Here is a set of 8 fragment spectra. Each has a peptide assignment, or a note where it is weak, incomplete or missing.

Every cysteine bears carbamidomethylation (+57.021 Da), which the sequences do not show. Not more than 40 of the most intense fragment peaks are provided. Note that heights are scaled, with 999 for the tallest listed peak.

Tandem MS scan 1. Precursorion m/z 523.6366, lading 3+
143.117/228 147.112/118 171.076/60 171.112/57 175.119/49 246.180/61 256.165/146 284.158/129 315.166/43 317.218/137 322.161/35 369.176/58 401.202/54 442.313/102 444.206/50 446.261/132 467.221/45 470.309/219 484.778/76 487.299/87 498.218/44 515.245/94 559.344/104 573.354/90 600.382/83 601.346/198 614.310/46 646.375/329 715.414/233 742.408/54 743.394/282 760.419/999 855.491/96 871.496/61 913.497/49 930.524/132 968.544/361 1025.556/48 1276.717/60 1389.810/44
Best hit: RVTIMPK[Formyl]DIQLAR (85%)
Mods: formylation on K7
Elemental formula: C68H121N21O19S
Monoisotopic mass: 1567.8868 Da
Bonds covered: 7 of 12
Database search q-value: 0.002
Residues the ladder does not order: R1-I4, Q10-A12
Fragment ions: 175.119 y1+, 369.176 PK[Formyl]D internal, 442.313 a4+, 470.309 b4+, 484.778 y8++, 487.299 y4+, 573.354 a5+, 600.382 y5+, 601.346 b5+, 715.414 y6+, 871.496 y7+, 968.544 y8+

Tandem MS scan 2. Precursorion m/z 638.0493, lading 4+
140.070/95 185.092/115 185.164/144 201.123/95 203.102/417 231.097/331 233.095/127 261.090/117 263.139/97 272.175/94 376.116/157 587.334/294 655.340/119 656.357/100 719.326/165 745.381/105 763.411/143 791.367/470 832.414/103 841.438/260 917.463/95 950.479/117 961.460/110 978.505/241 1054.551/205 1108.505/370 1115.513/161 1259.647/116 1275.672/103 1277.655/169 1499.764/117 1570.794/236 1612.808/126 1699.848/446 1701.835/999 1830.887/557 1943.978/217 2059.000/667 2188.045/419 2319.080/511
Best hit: TEMEDLMSSK[Acetyl]DDVGKSVHELEK (20%); or TEMEDLMSSKDDVGK[Acetyl]SVHELEK (15%)
The fragments leave the site open.
Fragment ions, assuming the first: 203.102 a2+, 231.097 b2+, 233.095 EM-CO internal, 261.090 EM internal, 376.116 MED internal, 655.340 y5+, 841.438 y7+, 1612.808 y14+, 1699.848 y15+, 1830.887 y16+, 1943.978 y17+, 2059.000 y18+, 2188.045 y19+, 2319.080 y20+

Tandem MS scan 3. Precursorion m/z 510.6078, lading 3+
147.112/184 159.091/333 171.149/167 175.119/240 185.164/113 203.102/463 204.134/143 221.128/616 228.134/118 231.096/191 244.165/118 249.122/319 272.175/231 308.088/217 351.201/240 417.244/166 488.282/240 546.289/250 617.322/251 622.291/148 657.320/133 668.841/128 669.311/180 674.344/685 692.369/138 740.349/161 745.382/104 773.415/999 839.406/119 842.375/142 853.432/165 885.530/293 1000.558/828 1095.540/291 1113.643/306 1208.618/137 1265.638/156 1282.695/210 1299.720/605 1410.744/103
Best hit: TEWLDGK[Methyl]HVVFGK (80%)
Fragment ions: 147.112 y1+, 159.091 imm W, 203.102 a2+, 204.134 y2+, 231.096 b2+, 351.201 y3+, 885.530 y8+, 1000.558 y9+, 1113.643 y10+, 1282.695 y11-NH3+, 1299.720 y11+, 1410.744 y12-H2O+

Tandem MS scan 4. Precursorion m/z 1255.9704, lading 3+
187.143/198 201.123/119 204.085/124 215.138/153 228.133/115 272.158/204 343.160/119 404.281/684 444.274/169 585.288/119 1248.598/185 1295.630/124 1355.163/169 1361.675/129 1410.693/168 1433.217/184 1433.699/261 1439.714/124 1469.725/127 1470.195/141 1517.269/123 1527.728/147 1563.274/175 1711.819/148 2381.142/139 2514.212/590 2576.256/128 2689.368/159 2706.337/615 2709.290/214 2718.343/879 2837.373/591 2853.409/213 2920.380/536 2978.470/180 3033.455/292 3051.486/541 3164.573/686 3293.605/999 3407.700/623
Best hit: TIDDLE[Methyl]ETLASAKEENVEIHQTLDQTLLELNNL (5%); or TIDDLEE[Methyl]TLASAKEENVEIHQTLDQTLLELNNL (5%); or TID[Methyl]DLEETLASAKEENVEIHQTLDQTLLELNNL (5%); or TIDD[Methyl]LEETLASAKEENVEIHQTLDQTLLELNNL (5%)
The fragments leave the site open.
Fragment ions, assuming the first: 187.143 a2+, 215.138 b2+, 228.133 y2-H2O+, 272.158 LAS internal, 343.160 y3-NH3+, 585.288 y5-NH3+, 1355.163 b24++, 1361.675 y24++, 1469.725 b26++, 2576.256 b23-H2O+, 2709.290 b24+, 2837.373 b25+, 2920.380 b26-H2O+, 3033.455 b27-H2O+, 3051.486 b27+, 3164.573 b28+, 3293.605 b29+

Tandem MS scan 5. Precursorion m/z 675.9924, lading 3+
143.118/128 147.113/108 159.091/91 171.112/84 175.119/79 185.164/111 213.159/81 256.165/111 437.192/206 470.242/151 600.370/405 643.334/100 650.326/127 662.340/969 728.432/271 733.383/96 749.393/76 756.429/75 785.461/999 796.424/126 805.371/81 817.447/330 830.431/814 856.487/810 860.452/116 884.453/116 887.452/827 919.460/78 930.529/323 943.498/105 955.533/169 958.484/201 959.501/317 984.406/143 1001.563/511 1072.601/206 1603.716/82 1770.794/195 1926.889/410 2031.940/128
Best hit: VGVVQFSNDVFPEFYLK with a calcium ion in place of two protons (+37.947 Da); the site is not settled (40%)
Fragment ions: 147.113 y1+, 256.165 b3+, 796.424 y6+, 943.498 y7+, 984.406 b9+, 1603.716 b14+, 1770.794 y14+, 1926.889 y16+

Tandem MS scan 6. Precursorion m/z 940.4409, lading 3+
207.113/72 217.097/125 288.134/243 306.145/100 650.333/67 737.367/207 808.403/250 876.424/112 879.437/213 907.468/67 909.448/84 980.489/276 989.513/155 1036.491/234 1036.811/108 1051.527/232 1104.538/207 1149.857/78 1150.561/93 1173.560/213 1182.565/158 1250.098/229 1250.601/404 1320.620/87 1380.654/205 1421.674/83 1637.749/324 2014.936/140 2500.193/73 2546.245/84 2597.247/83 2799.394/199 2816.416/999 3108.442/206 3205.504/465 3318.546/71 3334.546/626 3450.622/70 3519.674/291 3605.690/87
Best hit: no reliable match

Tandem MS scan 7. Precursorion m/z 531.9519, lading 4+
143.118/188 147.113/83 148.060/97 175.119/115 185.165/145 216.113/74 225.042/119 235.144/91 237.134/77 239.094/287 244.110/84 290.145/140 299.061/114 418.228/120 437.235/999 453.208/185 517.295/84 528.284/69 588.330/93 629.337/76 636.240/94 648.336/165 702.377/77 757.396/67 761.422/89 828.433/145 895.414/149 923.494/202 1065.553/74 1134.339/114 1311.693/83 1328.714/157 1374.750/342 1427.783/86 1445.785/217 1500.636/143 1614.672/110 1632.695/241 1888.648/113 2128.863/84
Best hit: VHTECCHGDLLECADDR with a calcium ion in place of two protons (+37.947 Da); the site is not settled (40%)
Fragment ions: 175.119 y1+, 237.134 b2+, 290.145 y2+, 636.240 y5+, 1134.339 b9+, 1888.648 y15+

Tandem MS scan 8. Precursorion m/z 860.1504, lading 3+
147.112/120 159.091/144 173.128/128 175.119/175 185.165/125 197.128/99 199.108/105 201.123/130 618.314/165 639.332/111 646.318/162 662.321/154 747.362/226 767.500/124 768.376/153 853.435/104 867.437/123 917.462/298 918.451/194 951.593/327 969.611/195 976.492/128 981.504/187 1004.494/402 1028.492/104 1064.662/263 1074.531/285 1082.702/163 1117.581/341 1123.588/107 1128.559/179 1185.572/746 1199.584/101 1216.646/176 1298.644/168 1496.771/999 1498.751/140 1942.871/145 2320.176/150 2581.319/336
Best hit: LK[Methyl]LGEIVTTIPTIGFNVETVEYK (70%); or LKLGE[Methyl]IVTTIPTIGFNVETVEYK (15%)
The fragments leave the site open.
Fragment ions, assuming the first: 147.112 y1+, 173.128 VT-CO internal, 199.108 PT internal, 201.123 VT internal, 639.332 y5+, 767.500 b7+, 768.376 y6+, 867.437 y7+, 951.593 b9-H2O+, 969.611 b9+, 981.504 y8+, 1064.662 b10-H2O+, 1082.702 b10+, 1128.559 y9+, 1185.572 y10+, 1216.646 b22++, 1298.644 y11+, 1496.771 y13+

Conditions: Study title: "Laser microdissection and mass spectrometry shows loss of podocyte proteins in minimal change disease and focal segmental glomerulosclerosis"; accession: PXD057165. Sample source (organism): Homo sapiens. FFPE kidney sections on PEN slides, deparaffinized; glomeruli laser-microdissected; proteins extracted by heating at 98°C in Tris/zwittergent, reduced with TCEP, alkylated with iodoacetamide, digested with trypsin/LysC; label-free LC-MS/MS on Q Exactive. Sample details: material: kidney glomeruli (laser-microdissected, FFPE biopsy); clinical group: membranous nephropathy. The digestion used trypsin. Mass spectrometer used: Q Exactive.